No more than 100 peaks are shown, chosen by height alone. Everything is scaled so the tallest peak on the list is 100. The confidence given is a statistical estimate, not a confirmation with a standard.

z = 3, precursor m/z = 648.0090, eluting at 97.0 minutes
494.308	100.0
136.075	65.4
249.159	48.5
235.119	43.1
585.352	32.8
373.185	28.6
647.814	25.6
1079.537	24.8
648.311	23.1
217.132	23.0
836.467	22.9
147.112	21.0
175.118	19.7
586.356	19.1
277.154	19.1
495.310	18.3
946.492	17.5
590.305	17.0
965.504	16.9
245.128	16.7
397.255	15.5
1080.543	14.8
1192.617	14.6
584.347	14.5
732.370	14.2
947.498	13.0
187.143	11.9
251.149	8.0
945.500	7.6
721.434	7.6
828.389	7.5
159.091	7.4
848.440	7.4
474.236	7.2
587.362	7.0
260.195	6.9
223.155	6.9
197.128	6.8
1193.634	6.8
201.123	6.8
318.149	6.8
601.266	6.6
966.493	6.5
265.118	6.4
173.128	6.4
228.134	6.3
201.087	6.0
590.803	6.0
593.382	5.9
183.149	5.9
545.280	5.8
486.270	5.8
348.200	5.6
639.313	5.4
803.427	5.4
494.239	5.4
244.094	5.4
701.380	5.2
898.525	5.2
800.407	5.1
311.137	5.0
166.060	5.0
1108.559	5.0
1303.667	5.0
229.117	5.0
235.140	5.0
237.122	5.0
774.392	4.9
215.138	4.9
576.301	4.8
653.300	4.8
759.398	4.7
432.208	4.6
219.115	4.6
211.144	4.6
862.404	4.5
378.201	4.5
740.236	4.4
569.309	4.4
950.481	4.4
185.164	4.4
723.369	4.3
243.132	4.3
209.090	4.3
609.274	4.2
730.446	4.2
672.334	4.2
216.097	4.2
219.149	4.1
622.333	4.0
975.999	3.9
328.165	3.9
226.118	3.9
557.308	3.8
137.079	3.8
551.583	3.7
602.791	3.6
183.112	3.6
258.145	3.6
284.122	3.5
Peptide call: IYTPFQLNEDQVPHIK
Certainty: 0.99
PTMs: none
Share of listed intensity explained: 57%
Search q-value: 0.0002
Protein: Anoctamin (MEDL_52992, A0A8S3U3Q4)
Residues: 186-201
Species: Mytilus edulis
Observed mass: 1941.005 Da
Explained peaks:
Y immonium 136.075
Y immonium M+1 137.079
y1 147.112
internal-VP 197.128
internal-NE-CO 216.097
internal-PF-CO 217.132
internal-HI-CO 223.155
internal-LN 228.134
internal-PH 235.119
internal-YT-CO 237.122
internal-NE 244.094
internal-PF 245.128
a2 249.159
internal-HI 251.149
y2 260.195
internal-YT 265.118
b2 277.154
internal-PHI 348.200
internal-PFQ 373.185
b3 378.201
y3 397.255
internal-TPFQ 474.236
internal-PFQL 486.270
y4 494.308
y4 M+1 495.310
y5 593.382
b5 622.333
y6 721.434
b6-H2O 732.370
y13-NH3++ 774.392
y7 836.467
y8 965.504
y9 1079.537
y9 M+1 1080.543
y10 1192.617
y11-NH3 1303.667

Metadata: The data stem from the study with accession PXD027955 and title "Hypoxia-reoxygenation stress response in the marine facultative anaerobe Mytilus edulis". The material is from Mytilus edulis. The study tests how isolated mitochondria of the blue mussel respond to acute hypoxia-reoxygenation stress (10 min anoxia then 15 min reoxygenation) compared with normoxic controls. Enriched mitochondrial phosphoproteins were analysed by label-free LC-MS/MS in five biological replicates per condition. Sample conditions: material: digestive gland mitochondria; extract: phosphoprotein enrichment; treatment: normoxic control. Enzyme used for proteolysis: trypsin. The instrument in this experiment was Q Exactive.